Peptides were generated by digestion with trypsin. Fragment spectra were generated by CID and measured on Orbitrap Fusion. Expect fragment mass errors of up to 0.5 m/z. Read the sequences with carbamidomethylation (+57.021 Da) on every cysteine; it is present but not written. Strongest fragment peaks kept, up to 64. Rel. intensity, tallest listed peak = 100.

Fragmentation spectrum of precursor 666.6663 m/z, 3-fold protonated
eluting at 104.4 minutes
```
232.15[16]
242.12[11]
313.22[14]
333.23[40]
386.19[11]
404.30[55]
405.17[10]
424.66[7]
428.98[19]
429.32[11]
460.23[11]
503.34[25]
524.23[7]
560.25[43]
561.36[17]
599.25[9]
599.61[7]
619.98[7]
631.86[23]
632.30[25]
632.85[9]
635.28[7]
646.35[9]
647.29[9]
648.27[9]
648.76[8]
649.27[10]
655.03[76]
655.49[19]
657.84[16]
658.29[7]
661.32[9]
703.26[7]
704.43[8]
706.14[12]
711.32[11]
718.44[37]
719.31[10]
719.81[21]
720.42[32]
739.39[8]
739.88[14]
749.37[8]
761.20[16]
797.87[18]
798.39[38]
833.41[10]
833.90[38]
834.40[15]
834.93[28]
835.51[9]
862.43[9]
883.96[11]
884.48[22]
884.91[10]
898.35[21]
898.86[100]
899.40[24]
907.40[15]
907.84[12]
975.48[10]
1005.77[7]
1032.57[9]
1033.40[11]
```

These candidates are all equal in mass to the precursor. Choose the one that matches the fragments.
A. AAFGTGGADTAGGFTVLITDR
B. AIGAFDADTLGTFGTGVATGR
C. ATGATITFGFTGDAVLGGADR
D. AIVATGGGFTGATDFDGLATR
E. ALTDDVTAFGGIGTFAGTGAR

Candidate B.

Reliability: high
Fragment matches: y2 +GR at 232.15, y3 +T at 333.23, y4 +A at 404.30, y5 +V at 503.34, y6 +G at 560.25, y7 +T at 661.32, y8 +G at 718.44, y19++ at 907.40, b3 +AIG at 242.12, b4 +A at 313.22, b5 +F at 460.23, b7 +DA at 646.35, b9 +DT at 862.43, b10 +L at 975.48, b11 +G at 1032.57, b15++ at 719.81, b17++ +GV at 797.87, b18++ +A at 833.90, b19++ +T at 883.96, b13-H2O++ at 631.86, b16-H2O++ at 739.39, a9 or y17-H2O++ at 834.40, y4 isotope at 405.17, y6 isotope at 561.36, y8 isotope at 719.31